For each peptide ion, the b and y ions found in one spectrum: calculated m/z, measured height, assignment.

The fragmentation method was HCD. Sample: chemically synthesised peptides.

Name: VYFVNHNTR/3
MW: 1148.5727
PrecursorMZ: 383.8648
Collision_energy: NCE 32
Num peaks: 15
175.119 11 y1
263.139 11 b2
264.138 15 y4^2
276.167 6 y2
321.159 41 y5^2
370.694 48 y6^2
390.210 23 y3
410.207 4 b3
444.228 100 y7^2
525.759 37 y8^2
527.268 34 y4
623.319 1 b5
641.311 93 y5
740.380 44 y6
887.448 6 y7

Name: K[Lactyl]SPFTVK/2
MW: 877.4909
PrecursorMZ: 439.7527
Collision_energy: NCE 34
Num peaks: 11
147.113 69 y1
246.181 19 y2
288.155 23 b2
296.179 10 y5^2
347.229 43 y3
385.208 3 b3
494.297 20 y4
532.277 5 b4
591.350 100 y5
633.324 3 b5
678.382 43 y6

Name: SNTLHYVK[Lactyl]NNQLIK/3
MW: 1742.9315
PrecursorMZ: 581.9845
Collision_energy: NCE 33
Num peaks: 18
147.113 100 y1
187.144 24 y3^2
202.082 36 b2
260.197 45 y2
303.130 8 b3
373.281 25 y3
501.340 10 y4
508.264 13 b8^2
553.273 21 b5
615.382 33 y5
664.870 56 y10^2
716.336 26 b6
729.425 55 y6
771.936 10 y12^2
815.405 32 b7
929.541 63 y7
1028.610 49 y8
1191.673 41 y9

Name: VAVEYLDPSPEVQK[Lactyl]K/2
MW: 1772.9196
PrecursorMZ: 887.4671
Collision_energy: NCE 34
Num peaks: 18
147.113 4 y1
171.113 28 b2
270.181 14 b3
347.229 17 y2
399.224 14 b4
444.245 6 y7^2
475.287 13 y3
492.772 2 y8^2
562.287 6 b5
574.356 10 y4
790.398 2 b7
800.451 34 y6
887.483 14 y7
984.536 100 y8
1099.563 25 y9
1212.647 14 y10
1375.710 9 y11
1504.753 3 y12

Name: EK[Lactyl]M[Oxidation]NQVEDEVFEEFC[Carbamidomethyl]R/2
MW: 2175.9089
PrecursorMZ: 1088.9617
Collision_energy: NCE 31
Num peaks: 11
175.119 100 y1
330.166 39 b2
477.201 34 b3
719.303 9 b5
719.314 9 b11^2
729.814 54 y11^2
887.372 4 y6
947.414 9 b7
1062.441 5 b8
1359.552 3 y10
1458.621 5 y11

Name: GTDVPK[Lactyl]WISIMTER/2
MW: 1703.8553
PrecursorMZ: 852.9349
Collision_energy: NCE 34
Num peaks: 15
159.076 6 b2
175.119 18 y1
274.103 35 b3
304.162 3 y2
373.172 3 b4
405.209 4 y3
485.256 4 b8^2
536.250 9 y4
649.334 4 y5
666.853 16 y10^2
736.366 35 y6
849.450 30 y7
1035.529 53 y8
1235.645 15 y9
1332.698 100 y10

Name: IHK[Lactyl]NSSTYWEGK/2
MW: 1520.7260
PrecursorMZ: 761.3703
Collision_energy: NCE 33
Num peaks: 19
147.113 14 y1
204.134 44 y2
251.150 100 b2
333.177 20 y3
451.266 42 b3
519.256 32 y4
565.309 8 b4
682.320 10 y5
704.828 55 y11^2
739.373 4 b6
783.367 6 y6
840.421 7 b7
870.399 9 y7
957.431 17 y8
1003.484 12 b8
1071.474 32 y9
1189.564 11 b9
1271.590 54 y10
1318.606 4 b10

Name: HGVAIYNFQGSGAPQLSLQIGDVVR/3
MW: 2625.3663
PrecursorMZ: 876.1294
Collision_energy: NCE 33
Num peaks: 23
175.119 100 y1
195.088 9 b2
274.187 10 y2
294.156 12 b3
365.193 18 b4
373.256 30 y3
451.730 11 b8^2
478.277 39 b5
488.283 11 y4
545.304 29 y5
641.341 21 b6
658.388 26 y6
662.883 22 y12^2
755.383 43 b7
786.447 25 y7
899.531 25 y8
902.452 18 b8
986.563 60 y9
1030.510 15 b9
1099.647 40 y10
1227.706 8 y11
1302.623 46 b13
1324.758 82 y12

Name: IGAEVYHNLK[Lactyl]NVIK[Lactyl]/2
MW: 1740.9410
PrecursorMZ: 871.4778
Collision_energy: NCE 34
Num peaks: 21
110.071 34 Imm-H
171.113 64 b2
242.150 56 b3
371.193 74 b4
470.261 19 b5
555.319 38 y8^2
633.324 10 b6
636.851 25 y9^2
656.338 6 b11^2
686.385 5 y10^2
745.445 38 y5
750.906 10 y11^2
770.383 42 b7
814.936 29 y13^2
858.529 28 y6
884.426 50 b8
972.572 89 y7
997.510 64 b9
1109.631 100 y8
1272.695 84 y9
1371.763 17 y10

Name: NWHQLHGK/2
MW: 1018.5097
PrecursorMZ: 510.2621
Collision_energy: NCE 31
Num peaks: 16
147.113 50 y1
204.134 100 y2
301.130 4 b2
341.193 30 y3
360.201 43 y6^2
408.699 2 b6^2
437.209 5 b7^2
438.188 16 b3
453.241 8 y7^2
454.277 10 y4
566.247 6 b4
582.336 14 y5
679.331 7 b5
719.395 34 y6
816.390 4 b6
905.474 1 y7

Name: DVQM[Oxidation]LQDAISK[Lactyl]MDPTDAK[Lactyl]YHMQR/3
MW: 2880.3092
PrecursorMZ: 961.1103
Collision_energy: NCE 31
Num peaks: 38
175.119 100 y1
215.103 64 b2
303.178 30 y2
343.161 81 b3
434.218 48 y3
467.732 13 y6^2
490.197 98 b4
503.250 6 y7^2
571.277 62 y4
603.281 36 b5
611.288 11 y9^2
659.814 63 y10^2
717.328 24 y11^2
724.842 6 b12^2
731.339 12 b6
734.340 68 y5
782.355 3 b13^2
782.848 12 y12^2
846.366 2 b7
881.405 14 b15^2
882.906 36 y13^2
917.403 34 b8
926.422 52 y14^2
934.456 36 y6
982.964 1 y15^2
1005.493 35 y7
1018.482 16 y16^2
1030.487 4 b9
1075.996 13 y17^2
1120.520 24 y8
1140.025 37 y18^2
1196.567 5 y19^2
1270.085 8 y20^2
1318.621 95 y10
1433.648 49 y11
1564.688 15 y12
1764.804 14 y13
1851.836 6 y14

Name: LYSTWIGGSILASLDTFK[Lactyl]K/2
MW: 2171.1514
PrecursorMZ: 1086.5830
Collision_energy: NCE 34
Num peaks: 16
147.113 13 y1
277.155 43 b2
347.229 59 y2
364.187 9 b3
494.297 21 y3
595.345 45 y4
710.372 26 y5
823.456 16 y6
910.488 49 y7
981.525 33 y8
1078.557 10 b10
1094.609 43 y9
1294.725 12 y11
1351.747 19 y12
1408.768 100 y13
1521.852 22 y14

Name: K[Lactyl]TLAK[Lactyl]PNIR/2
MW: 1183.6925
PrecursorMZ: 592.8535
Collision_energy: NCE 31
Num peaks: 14
175.119 100 y1
288.203 16 y2
302.171 47 b2
385.730 1 y6^2
402.246 7 y3
415.255 30 b3
442.272 9 y7^2
486.292 21 b4
499.299 96 y4
699.415 22 y5
770.452 71 y6
883.536 96 y7
897.504 1 b7
984.584 51 y8